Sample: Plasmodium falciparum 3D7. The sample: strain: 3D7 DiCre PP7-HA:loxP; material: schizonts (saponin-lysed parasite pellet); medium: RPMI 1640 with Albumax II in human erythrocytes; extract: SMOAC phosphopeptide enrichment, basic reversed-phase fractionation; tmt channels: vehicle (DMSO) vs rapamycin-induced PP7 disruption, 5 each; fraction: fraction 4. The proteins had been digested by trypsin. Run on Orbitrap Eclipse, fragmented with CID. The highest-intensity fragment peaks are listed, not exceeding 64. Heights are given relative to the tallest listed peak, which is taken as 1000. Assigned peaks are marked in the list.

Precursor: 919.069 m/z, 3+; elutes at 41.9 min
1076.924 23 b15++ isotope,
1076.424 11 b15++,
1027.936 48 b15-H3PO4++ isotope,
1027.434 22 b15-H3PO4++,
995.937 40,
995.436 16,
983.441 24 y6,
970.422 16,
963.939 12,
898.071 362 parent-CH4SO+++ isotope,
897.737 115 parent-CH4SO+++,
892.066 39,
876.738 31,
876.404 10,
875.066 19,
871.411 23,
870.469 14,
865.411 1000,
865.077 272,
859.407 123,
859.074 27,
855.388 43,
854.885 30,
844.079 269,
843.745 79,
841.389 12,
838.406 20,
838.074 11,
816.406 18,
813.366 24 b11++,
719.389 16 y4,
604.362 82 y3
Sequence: [TMT6plex]-M[Oxidation]NSSYNYSYNRM[Oxidation]PS[Phospho]DNNK[TMT6plex]
Posterior probability: 55%
Observed mass: 2754.185 Da